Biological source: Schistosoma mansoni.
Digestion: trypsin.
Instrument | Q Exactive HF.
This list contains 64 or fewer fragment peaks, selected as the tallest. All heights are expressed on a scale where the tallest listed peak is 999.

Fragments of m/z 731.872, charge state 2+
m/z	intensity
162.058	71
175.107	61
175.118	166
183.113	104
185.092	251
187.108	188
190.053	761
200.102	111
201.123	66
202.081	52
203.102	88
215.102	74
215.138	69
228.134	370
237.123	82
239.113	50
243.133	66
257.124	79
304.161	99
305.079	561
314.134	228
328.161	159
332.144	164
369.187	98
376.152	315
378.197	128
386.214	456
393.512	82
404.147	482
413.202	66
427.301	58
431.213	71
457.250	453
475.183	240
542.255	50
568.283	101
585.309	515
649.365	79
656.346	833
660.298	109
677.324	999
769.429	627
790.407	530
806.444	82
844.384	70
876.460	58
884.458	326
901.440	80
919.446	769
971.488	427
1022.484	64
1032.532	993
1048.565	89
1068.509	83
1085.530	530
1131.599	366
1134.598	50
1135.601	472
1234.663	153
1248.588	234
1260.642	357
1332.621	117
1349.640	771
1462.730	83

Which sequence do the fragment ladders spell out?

Precursor m/z 731.872 at 2+ works out to 1461.729 Da neutral mass.

y ions, from the C-terminus, starting at water plus a proton (19.018):
y1 175.118: +156.100 = R
y2 304.161: +129.043 = E
y(n) 677.324: +373.163 = a gap (residues unknown)
y(n) 790.407: +113.083 = L/I
y(n) 919.446: +129.039 = E
y(n) 1032.532: +113.086 = L/I
y(n) 1131.599: +99.067 = V
y(n) 1260.642: +129.043 = E
MH+ minus the last y ion: 202.09 = a gap that could be A + M, or T + T

b fragments, read from the N-terminus, starting with one proton (1.007):
b2 203.102: +202.095 = a gap that could be A + M, or T + T
b3 332.144: +129.042 = E
b4 431.213: +99.069 = V

Combined: <gap 202.095>EVLEL<gap 373.163>ER. These steps give only the mass of each gap. L stands for leucine or isoleucine, which have the same mass.

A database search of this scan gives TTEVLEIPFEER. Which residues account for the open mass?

TT weighs 202.095, for the gap of 202.095.
PFE weighs 373.164, for the gap of 373.163.
The peptide's calculated mass is 1461.735 Da.

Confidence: high
Fragment assignments: 175.107 = a(2); 175.118 = y(1); 185.092 = b(2)-H2O; 203.102 = b(2); 304.161 = y(2); 314.134 = b(3)-H2O; 332.144 = b(3); 413.202 = b(4)-H2O; 431.213 = b(4); 660.298 = y(5)-NH3; 677.324 = y(5); 790.407 = y(6); 901.440 = y(7)-H2O; 919.446 = y(7); 1032.532 = y(8); 1131.599 = y(9); 1260.642 = y(10); 1462.730 = precursor